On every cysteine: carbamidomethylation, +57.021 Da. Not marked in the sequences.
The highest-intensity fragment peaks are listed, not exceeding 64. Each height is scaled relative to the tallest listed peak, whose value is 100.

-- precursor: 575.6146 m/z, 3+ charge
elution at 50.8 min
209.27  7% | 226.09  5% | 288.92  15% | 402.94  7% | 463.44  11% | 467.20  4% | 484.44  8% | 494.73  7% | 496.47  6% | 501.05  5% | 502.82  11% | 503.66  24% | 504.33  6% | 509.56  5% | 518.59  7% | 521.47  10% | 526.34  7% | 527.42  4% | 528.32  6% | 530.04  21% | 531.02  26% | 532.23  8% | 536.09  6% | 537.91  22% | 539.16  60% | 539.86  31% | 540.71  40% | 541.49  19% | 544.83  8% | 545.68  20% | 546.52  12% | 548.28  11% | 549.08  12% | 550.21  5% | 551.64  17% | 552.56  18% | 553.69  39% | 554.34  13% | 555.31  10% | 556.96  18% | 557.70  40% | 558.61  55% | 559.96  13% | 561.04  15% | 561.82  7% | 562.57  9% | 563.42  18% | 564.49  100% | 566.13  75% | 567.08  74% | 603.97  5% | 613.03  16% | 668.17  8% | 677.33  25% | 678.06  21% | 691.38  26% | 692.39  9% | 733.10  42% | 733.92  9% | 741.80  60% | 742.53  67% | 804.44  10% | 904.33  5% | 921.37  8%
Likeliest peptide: NKEEEQYLDLCKR
Reliability: 99%
Lower-ranked matches: none in contention
Chemical formula: C72H117N21O26S | Calculated monoisotopic mass: 1723.8199 Da | Error: +1.2 ppm | Backbone bonds with an ion: 10 of 12 | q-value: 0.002 | From protein: Thymidylate synthase (CDC21, P06785) | Precursor neutral mass: 1723.822 Da
Annotation:
741.80 → y11^2+
691.38 → y5
677.33 → y10^2+
537.91 → y12^3+
613.03 → y9^2+
288.92 → y4^2+
463.44 → y3
548.28 → y8^2+
804.44 → y6
692.39 → y5 isotope
484.44 → y7^2+
921.37 → b7
904.33 → b7-17
501.05 → b4
603.97 → y9-18^2+
226.09 → b2-17

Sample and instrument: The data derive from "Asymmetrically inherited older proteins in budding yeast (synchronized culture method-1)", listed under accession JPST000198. Origin (species): Saccharomyces cerevisiae. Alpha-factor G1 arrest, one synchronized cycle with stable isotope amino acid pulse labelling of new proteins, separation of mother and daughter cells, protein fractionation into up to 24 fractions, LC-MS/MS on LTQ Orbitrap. Recorded for this sample: material: daughter cells; treatment: alpha-factor synchronization; time: one cell cycle after G1 release; fraction: fraction 6. The protein sample was treated with trypsin for digestion. MS/MS acquired on LTQ Orbitrap. MS2 resolution: low (0.5 m/z tolerance).